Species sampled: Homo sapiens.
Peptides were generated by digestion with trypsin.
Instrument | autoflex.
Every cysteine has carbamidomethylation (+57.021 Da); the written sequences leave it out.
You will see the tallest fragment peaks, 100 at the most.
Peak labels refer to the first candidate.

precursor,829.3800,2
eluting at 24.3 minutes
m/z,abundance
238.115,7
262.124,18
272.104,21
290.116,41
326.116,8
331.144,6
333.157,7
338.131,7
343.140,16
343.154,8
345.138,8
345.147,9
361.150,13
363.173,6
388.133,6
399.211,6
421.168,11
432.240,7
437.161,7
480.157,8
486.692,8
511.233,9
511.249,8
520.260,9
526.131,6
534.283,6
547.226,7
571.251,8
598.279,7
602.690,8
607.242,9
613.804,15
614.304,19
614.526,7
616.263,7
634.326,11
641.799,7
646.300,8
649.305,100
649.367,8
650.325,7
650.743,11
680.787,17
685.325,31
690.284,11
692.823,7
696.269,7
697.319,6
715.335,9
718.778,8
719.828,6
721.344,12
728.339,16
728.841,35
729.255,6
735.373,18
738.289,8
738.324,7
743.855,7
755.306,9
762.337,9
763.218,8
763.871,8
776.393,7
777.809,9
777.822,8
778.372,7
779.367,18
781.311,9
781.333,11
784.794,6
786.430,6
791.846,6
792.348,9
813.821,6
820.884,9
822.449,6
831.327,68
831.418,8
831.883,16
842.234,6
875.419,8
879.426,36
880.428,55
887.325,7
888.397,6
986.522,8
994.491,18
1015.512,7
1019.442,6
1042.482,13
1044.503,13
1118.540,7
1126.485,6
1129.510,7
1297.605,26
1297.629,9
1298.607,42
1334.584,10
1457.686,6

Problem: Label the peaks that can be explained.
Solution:
649.305 y13 2+
290.116 b3
879.426 y9
1297.605 y13
272.104 b3-H2O
262.124 a3
735.373 y7
343.140 b4-H2O
728.339 y15 2+
361.150 b4
1042.482 y10
634.326 y6
820.884 p-NH3 2+
511.233 b6-H2O
763.871 y16 2+
333.157 a4
1129.510 y11
719.828 y15-NH3 2+

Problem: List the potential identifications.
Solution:
1. MASAPASYGSTTTKPMG | secure

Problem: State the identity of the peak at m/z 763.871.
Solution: For m/z 763.871, the assignment is y16 2+: the last 16 residues (ASAPASYGSTTTKPMG), charge 2+.

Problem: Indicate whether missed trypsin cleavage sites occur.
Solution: Missed cleavages: none.

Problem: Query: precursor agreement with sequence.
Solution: Theoretical m/z 829.3816; mass error -2.0 ppm.

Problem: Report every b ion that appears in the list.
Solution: b3 and b4.